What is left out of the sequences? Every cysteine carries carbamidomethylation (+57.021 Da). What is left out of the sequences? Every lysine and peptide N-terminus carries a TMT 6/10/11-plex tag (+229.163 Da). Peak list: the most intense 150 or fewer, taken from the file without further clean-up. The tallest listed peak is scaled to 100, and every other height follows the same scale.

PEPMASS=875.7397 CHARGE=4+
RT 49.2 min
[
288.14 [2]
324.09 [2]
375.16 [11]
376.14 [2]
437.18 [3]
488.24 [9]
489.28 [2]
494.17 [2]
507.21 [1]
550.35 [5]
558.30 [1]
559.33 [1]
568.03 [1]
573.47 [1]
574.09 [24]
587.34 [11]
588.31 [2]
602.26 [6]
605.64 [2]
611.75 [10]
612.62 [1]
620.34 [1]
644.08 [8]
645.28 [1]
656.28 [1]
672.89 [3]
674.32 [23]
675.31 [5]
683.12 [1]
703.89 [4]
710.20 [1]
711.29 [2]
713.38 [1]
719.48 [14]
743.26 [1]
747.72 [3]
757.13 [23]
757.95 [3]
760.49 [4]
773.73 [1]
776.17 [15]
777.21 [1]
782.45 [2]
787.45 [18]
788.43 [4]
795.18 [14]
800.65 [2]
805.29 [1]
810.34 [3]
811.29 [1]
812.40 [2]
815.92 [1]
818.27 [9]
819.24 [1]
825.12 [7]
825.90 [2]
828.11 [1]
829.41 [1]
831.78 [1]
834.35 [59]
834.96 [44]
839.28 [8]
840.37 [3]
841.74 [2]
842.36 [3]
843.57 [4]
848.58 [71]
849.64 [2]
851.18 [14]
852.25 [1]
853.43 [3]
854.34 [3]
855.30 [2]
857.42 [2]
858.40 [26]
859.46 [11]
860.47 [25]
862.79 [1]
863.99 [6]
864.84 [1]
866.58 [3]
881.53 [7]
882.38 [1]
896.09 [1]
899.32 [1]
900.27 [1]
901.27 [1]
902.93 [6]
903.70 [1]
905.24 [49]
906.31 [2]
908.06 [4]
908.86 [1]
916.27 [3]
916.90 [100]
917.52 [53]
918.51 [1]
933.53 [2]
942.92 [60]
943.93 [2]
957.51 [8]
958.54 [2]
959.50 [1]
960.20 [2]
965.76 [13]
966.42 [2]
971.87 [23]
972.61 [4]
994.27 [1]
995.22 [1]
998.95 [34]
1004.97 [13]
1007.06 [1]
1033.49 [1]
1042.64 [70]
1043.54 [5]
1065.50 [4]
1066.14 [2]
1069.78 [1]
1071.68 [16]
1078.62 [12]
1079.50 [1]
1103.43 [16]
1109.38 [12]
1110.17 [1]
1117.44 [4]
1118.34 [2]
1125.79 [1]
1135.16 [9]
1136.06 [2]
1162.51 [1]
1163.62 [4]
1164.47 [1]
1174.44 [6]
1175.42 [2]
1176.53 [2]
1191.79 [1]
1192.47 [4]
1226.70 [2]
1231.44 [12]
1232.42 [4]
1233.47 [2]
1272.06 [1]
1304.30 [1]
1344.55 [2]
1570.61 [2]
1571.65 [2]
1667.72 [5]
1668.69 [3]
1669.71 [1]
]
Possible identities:
- LTNLNVDRNHLEALPPEIGGCVALSVLSLR (prob. 0.99)
PTMs: only the fixed ones
Formula: C150[13C]4H260N43[15N]O46S
Calculated mass: 3498.9184 Da
Intensity explained: 65%
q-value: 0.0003
Taxon: Homo sapiens
Interpreted peaks: 375.16 y3; 488.24 y4; 587.34 y5; 674.32 y6; 787.45 y7; 858.40 y8; 957.51 y9; 1117.44 y10; 1174.44 y11; 1231.44 y12; 672.89 y13++; 1667.72 y16; 834.35 y16++; 703.89 b10++; 760.49 b11++; 860.47 b13++; 916.90 b14++; 965.76 b15++; 1078.62 b17++; 719.48 b17+++; 1135.16 b18++; 757.13 b18+++; 1163.62 b19++; 776.17 b19+++; 795.18 b20+++; 848.58 b21+++; 905.24 b23+++; 942.92 b24+++; 971.87 b25+++; 1042.64 b27+++; 1071.68 b28+++; 1109.38 b29+++; 1004.97 b26+++ or b16-H2O++; 376.14 y3 isotope; 489.28 y4 isotope; 588.31 y5 isotope; 675.31 y6 isotope; 788.43 y7 isotope; 859.46 y8 isotope; 958.54 y9 isotope; 1118.34 y10 isotope; 1175.42 y11 isotope; 1232.42 y12 isotope; 1668.69 y16 isotope

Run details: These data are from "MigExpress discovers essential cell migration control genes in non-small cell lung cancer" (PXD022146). Source species: Homo sapiens. The sample: material: cultured cells (cell lysate); medium: RPMI with 10% FBS. Protease used: trypsin. Fragmentation by CID; spectra measured on Orbitrap Fusion Lumos. Low-resolution MS/MS; allow 0.5 m/z on fragment masses.